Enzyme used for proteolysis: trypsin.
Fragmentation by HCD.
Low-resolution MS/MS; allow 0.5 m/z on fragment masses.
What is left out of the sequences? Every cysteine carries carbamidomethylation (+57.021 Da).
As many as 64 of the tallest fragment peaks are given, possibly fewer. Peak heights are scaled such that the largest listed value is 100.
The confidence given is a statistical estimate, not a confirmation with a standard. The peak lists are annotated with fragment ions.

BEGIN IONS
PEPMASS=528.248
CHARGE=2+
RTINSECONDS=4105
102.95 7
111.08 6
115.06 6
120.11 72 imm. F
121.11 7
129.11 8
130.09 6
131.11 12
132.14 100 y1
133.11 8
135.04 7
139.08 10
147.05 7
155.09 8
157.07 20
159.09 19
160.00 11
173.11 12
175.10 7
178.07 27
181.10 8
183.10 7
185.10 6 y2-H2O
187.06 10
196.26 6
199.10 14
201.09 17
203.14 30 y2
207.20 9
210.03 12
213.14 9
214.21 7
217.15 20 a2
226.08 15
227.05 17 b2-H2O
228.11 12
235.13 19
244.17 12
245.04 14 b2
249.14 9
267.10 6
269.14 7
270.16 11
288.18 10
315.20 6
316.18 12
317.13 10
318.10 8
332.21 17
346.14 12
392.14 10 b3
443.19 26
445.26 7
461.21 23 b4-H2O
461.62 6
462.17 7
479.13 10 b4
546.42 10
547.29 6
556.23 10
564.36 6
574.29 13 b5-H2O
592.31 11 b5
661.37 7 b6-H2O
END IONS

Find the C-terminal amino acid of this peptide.
Leucine or isoleucine [L/I].

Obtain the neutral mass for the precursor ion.
The value is 1054.481 Da, the product of (m/z − 1.00728) and 2.

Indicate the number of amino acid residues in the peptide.
Number of residues: 10.

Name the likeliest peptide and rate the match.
{"EDFSLSSSAL": 0.99}

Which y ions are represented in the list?
y1 and y2.

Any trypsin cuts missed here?
There are none.

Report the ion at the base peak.
The signal at m/z 132.14 corresponds to y1, namely the last residue (L), charge 1+.

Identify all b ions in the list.
b2, b3, b4 and b5.